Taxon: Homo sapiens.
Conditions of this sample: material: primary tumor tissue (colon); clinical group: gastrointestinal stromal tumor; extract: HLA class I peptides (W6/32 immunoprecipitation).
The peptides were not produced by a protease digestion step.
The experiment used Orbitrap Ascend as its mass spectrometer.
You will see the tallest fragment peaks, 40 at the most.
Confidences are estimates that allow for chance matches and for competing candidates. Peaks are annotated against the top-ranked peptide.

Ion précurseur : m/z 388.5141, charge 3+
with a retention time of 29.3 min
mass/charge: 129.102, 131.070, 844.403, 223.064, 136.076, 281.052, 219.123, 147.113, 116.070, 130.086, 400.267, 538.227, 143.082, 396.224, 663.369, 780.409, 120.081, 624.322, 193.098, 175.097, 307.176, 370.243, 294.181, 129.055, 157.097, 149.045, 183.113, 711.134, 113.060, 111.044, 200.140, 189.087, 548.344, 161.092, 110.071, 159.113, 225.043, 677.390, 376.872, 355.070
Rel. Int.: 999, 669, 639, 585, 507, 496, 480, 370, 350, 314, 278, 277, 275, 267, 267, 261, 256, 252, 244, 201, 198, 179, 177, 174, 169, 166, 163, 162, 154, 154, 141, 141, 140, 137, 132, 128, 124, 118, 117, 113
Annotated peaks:
- 147.113: y1
- 624.322: y5
- 844.403: y7
- 189.087: b2
- 129.102: y1-18
- 130.086: y1-17
- 780.409: y7-64
- 161.092: a2
- 136.076: imm(Y)
Top candidate: STMGYMM[Oxidation]AKK - 55%; else STMGYM[Oxidation]MAKK - 35%
Measured neutral mass: 1162.520 Da